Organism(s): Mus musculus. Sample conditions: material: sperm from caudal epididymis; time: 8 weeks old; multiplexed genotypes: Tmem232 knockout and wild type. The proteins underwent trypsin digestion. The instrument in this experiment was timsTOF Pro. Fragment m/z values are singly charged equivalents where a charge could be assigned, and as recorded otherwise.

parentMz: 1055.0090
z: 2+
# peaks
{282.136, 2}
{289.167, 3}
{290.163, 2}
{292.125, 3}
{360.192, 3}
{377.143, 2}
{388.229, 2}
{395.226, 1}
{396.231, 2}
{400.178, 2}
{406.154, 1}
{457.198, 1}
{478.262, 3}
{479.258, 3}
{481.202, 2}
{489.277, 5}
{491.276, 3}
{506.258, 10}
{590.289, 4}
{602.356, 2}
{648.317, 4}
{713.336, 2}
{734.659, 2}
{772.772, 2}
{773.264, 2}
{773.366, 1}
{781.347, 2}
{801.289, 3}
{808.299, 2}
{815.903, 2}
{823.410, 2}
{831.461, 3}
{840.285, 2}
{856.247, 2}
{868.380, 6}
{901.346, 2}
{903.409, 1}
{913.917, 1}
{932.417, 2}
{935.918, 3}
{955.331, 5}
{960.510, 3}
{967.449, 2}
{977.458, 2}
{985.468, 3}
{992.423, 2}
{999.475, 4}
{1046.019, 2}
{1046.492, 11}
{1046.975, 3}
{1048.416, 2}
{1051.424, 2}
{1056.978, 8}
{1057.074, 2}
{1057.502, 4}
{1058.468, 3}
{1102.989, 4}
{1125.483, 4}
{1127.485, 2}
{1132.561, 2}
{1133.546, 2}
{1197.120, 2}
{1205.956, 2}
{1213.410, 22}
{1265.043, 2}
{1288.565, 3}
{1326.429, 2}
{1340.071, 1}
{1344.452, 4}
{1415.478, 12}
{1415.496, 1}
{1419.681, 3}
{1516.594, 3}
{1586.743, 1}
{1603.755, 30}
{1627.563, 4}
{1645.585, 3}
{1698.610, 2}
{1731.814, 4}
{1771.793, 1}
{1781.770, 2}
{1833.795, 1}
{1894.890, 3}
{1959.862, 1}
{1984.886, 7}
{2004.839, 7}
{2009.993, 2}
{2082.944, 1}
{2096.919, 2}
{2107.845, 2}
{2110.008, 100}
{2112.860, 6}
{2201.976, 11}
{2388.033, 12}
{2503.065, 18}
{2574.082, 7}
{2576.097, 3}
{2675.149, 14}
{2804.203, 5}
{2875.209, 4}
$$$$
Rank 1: ITYQPSTGEGN(deam)EQTITVGGR 0.95
Molecular formula: C88H141N25O35; Calculated monoisotopic mass: 2108.0022 Da; Precursor mass error: +0.6 ppm; Intensity explained: 18%; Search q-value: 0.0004; Protein match: Collagen alpha-1(XII) chain (Col12a1, Q60847); Position in protein: 1787-1806; Species: Mus musculus; Neutral mass: 2108.003 Da; Order taken from the database: I1-T2, P5-S6, T7-E9, G10-N11, Q13-T14, G18-R20
Fragment ions:
- y16, 1603.755
- precursor-NH3++, 1046.492
- b4, 506.258
- y5, 489.277
- y17, 1731.814
- y18, 1894.890
- b3-H2O, 360.192
- y9, 960.510
- y3, 289.167
- y8, 831.461
- y14, 1419.681
- precursor-H2O++, 1046.019
- y4, 388.229
- y11, 1132.561
- y6, 602.356
- b9, 977.458
- y16-NH3, 1586.743